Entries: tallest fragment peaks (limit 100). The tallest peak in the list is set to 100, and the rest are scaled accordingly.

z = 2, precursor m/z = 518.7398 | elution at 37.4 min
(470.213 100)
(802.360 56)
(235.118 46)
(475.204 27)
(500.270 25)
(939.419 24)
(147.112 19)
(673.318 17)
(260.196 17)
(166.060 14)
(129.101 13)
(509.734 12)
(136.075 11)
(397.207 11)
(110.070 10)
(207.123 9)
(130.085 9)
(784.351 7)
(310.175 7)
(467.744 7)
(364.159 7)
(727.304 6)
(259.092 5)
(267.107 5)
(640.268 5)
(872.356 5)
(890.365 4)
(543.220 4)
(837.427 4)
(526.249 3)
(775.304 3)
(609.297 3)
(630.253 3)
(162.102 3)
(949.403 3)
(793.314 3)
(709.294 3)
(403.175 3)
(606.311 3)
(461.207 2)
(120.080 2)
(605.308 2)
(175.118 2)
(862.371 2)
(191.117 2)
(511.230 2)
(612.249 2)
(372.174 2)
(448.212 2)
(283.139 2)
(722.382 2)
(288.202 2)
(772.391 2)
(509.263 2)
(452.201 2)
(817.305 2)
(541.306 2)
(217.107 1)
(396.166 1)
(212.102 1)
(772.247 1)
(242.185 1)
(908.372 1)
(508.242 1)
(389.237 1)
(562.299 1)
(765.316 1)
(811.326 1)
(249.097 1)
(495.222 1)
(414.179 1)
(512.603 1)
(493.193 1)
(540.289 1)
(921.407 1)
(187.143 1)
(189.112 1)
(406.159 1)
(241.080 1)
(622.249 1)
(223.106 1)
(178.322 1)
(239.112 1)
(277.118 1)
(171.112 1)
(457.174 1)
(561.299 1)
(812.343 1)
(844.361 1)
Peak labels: 147.112: y1 +K | 310.175: y2 +Y | 397.207: y3 +S | 526.249: y4 +E | 673.318: y5 +F | 802.360: y6 +E | 939.419: y7 +H | 470.213: y7++ | 235.118: b2 +PH | 364.159: b3 +E | 511.230: b4 +F | 640.268: b5 +E | 727.304: b6 +S | 890.365: b7 +Y | 129.101: y1-H2O | 130.085: y1-NH3 | 508.242: y4-H2O | 784.351: y6-H2O | 921.407: y7-H2O | 461.207: y7-H2O++ | 217.107: b2-H2O | 709.294: b6-H2O | 872.356: b7-H2O | 207.123: a2 | 862.371: a7 | 509.734: precursor-H2O++ | 239.112: internal HE-CO | 249.097: internal HE-H2O | 267.107: internal HE | 277.118: internal EF | 396.166: internal HEF-H2O | 406.159: internal EFE | 414.179: internal HEF | 493.193: internal EFES | 543.220: internal HEFE | 110.070: Imm-H | 120.080: Imm-F | 136.075: Imm-Y
Matches:
1) PHEFESYK: almost certain
Modified residues: none
Formula: C48H65N11O15
Calculated monoisotopic mass: 1035.4662 Da
Bonds covered: 7 of 7
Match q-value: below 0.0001
Neutral mass: 1035.465 Da
Cleavage: one end was not made by the enzyme
Order not fixed by the main ion series: none

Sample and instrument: Organisms in this study: Yarrowia lipolytica and Rhodotorula toruloides. Experimental condition: strain: IFO0880; material: cells; method: label-free data-dependent acquisition, Orbitrap Fusion Lumos. The proteins were cleaved with trypsin. Fragment ions were generated by HCD.